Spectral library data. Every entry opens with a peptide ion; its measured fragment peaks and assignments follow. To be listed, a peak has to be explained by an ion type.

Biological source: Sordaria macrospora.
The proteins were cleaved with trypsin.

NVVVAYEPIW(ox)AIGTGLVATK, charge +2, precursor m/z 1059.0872
147.112 2% [y1]
171.149 1% [int VV-CO]
183.149 4% [int PI-CO]
186.124 24% [a2]
199.144 6% [int VV]
211.144 1% [int PI]
214.119 45% [b2]
235.108 2% [int AY]
248.160 2% [y2]
270.181 6% [int VVA]
285.192 4% [a3]
293.114 3% [int YE]
296.160 1% [b3-NH3]
313.186 65% [b3]
319.196 6% [y3]
334.176 3% [int VAY]
364.149 2% [int AYE]
395.230 1% [b4-NH3]
412.255 23% [b4]
413.215 4% [int PIW(ox)]
418.263 3% [y4]
455.295 4% [a5]
461.200 1% [int AYEP]
463.218 5% [int VAYE]
466.266 6% [b5-NH3]
483.294 21% [b5]
588.371 9% [y6]
629.331 4% [b6-NH3]
646.357 10% [b6]
689.415 4% [y7]
746.440 32% [y8]
758.370 7% [b7-NH3]
775.395 11% [b7]
859.526 10% [y9]
930.559 9% [y10]
968.505 2% [b9-NH3]
985.518 1% [b9]
1114.627 100% [y11-H2O]
1132.621 5% [y11]
1228.698 4% [y12-NH3]
1324.747 5% [y13-H2O]
1342.768 57% [y13]
1453.777 5% [y14-H2O]
1471.826 8% [y14]
1617.858 2% [y15-NH3]
1688.916 2% [y16-NH3]
1705.895 4% [y16]
1787.948 1% [y17-NH3]
Match confidence: 90%

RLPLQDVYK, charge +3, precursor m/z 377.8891
84.045 14% [imm(Q-NH3)]
84.081 7% [imm(K-NH3)]
86.097 11% [imm(L/I)]
101.071 15% [imm(Q)]
129.102 10% [y1-H2O]
130.086 7% [y1-NH3]
136.075 31% [imm(Y)]
147.113 16% [y1]
175.119 4% [b3-H2O++]
184.126 7% [b3++]
187.107 3% [int DV-CO]
215.102 3% [int DV]
235.144 15% [int VY-CO]
242.197 8% [a2]
244.092 4% [int QD]
253.166 1% [b2-NH3]
263.139 5% [int VY]
270.192 100% [b2]
292.164 4% [y2-H2O]
310.176 24% [y2]
343.162 5% [int QDV]
367.245 5% [b3]
409.244 6% [y3]
452.335 20% [a4]
480.329 32% [b4]
524.271 19% [y4]
634.313 4% [y5-H2O]
635.303 19% [y5-NH3]
652.329 10% [y5]
723.407 3% [b6]
Match confidence: 99%

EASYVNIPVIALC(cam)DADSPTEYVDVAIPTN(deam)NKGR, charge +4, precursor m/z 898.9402
270.106 1% [b3-H2O]
276.064 3% [int C(cam)D]
288.120 1% [b3]
310.139 1% [int PTE-H2O]
310.212 5% [int IPV]
312.190 2% [int IPT]
328.149 1% [int PTE]
347.101 3% [int C(cam)DA]
378.166 1% [int YVD]
381.250 7% [int PVIA]
433.170 6% [b4-H2O]
462.125 1% [int C(cam)DAD]
474.279 21% [y4]
491.214 3% [int PTEY]
532.239 5% [b5-H2O]
550.247 3% [b5]
589.303 6% [y5]
646.280 1% [b6-H2O]
647.260 1% [b6-NH3]
654.364 2% [int PVIALC(cam)]
664.289 3% [b6]
705.303 4% [int PTEYVD]
759.365 17% [b7-H2O]
769.391 5% [y7-H2O]
770.385 5% [y7-NH3]
777.377 18% [b7]
787.404 100% [y7]
887.957 2% [y16++]
971.528 19% [y9]
973.501 8% [b9]
1024.502 2% [y19++]
1070.589 9% [y10]
1086.573 1% [b10]
1153.523 1% [y21-NH3++]
1157.604 4% [b11]
1162.023 2% [y21++]
1185.623 12% [y11]
1284.670 8% [y12]
1447.732 5% [y13]
1861.928 10% [y17]
1976.933 8% [y18]
2047.966 5% [y19]
2163.005 10% [y20]
Match confidence: 95%

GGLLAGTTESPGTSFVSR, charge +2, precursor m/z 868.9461
175.119 4% [y1]
200.139 3% [a3]
228.134 40% [b3]
262.151 6% [y2]
313.223 10% [a4]
341.219 11% [b4]
361.219 2% [y3]
371.155 2% [int ESPG]
384.260 16% [a5]
412.259 7% [b5]
441.282 6% [a6]
469.278 2% [b6]
508.288 6% [y4]
552.311 6% [b7-H2O]
595.321 7% [y5]
653.359 5% [b8-H2O]
689.830 1% [y14-H2O++]
753.383 4% [y7]
782.408 2% [b9-H2O]
832.432 2% [y8-H2O]
833.413 3% [y8-NH3]
850.442 73% [y8]
919.455 2% [y9-H2O]
937.473 67% [y9]
1066.514 42% [y10]
1149.544 4% [y11-H2O]
1167.565 50% [y11]
1250.591 2% [y12-H2O]
1268.611 27% [y12]
1307.622 20% [y13-H2O]
1308.595 3% [y13-NH3]
1325.631 100% [y13]
1378.655 11% [y14-H2O]
1396.667 49% [y14]
Match confidence: 99%